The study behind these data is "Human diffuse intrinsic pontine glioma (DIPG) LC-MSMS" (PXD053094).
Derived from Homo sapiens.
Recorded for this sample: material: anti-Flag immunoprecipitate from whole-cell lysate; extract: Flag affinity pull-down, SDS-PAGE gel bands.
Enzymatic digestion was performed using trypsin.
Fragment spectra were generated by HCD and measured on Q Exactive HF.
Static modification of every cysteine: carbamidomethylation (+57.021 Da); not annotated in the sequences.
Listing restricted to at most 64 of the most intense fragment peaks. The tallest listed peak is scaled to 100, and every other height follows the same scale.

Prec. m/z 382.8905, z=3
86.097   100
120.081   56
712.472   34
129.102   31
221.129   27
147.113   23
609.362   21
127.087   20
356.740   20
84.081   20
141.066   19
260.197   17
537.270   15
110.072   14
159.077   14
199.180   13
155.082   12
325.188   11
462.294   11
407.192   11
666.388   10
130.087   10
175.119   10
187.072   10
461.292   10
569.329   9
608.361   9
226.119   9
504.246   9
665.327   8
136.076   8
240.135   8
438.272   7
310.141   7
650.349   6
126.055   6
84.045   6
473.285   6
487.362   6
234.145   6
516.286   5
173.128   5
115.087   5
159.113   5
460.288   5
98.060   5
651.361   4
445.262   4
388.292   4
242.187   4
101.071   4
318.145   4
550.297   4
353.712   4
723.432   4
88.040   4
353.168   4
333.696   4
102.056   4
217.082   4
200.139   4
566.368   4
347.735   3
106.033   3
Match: ADTFPQVLKK 95% or ADTFPQVKLK 5%
The peaks leave doubt about the order of one residue pair.
PTMs: none | Elemental formula: C53H87N13O15 | Backbone bonds with an ion: 5 of 9 | Protein: 3'-5' exoribonuclease 1 (ERI1, Q8IV48) | Species: Homo sapiens | Measured neutral mass: 1145.650 Da
Assignments for the first candidate: 86.097 imm. L/I, 120.081 imm. F, 712.472 y6, 129.102 y1-H2O, 147.113 y1, 356.740 y6^2, 84.081 imm. K-NH3, 159.077 a2, 325.188 PQV internal, 130.087 y1-NH3, 187.072 b2, 438.272 PQVL internal, 84.045 imm. Q-NH3, 487.362 y4, 388.292 y3, 101.071 imm. Q, 88.040 imm. D, 566.368 PQVLK internal